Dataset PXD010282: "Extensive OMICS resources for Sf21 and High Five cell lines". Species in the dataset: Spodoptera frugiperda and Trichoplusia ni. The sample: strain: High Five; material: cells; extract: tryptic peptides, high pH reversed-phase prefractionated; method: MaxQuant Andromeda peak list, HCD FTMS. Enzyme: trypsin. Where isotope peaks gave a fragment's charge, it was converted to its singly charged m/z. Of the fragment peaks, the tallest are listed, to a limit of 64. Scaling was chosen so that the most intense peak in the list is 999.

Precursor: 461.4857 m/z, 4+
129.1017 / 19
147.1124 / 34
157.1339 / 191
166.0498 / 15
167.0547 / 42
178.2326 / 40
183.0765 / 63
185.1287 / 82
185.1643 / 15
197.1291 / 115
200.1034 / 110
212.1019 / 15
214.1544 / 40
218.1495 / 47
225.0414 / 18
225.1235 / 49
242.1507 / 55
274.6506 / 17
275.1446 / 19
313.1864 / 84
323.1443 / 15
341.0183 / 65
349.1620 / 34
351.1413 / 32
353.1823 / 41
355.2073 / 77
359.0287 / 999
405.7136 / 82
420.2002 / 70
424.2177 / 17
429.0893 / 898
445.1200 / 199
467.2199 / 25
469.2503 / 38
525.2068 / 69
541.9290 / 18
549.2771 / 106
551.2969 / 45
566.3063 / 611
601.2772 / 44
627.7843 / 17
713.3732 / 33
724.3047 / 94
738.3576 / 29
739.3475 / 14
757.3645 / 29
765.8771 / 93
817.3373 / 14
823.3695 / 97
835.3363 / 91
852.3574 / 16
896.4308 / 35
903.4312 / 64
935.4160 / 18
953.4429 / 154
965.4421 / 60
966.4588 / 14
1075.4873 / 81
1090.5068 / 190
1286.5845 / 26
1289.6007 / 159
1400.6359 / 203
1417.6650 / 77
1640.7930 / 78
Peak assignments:
147.1124 → y1
218.1495 → y2
355.2073 → y3
469.2503 → y4
566.3063 → y5
738.3576 → y7
420.2002 → y8++
896.4308 → y9
953.4429 → y10
1090.5068 → y11
1289.6007 → y13
1417.6650 → y14
765.8771 → y15++
185.1287 → b2
313.1864 → b3
129.1017 → y1-H2O
549.2771 → y5-NH3
275.1446 → y5-NH3++
935.4160 → y10-H2O
601.2772 → y12-NH3++
1400.6359 → y14-NH3
757.3645 → y15-NH3++
1640.7930 → y16-H2O
157.1339 → a2
323.1443 → QHG internal
349.1620 → PNH internal
Peptide call: LAQLQAQHGGTGDPNHAK
Confidence in the match: 99%
PTMs: none
Precursor error: +0.2 ppm
Intensity explained: 41%
Bonds covered: 14 of 17
Protein match: Programmed cell death protein 5 (LOC113496100, A0A7E5VRV6)
Observed mass: 1841.914 Da
Residues the ladder does not order: L1-A2, A6-Q7, G12-D13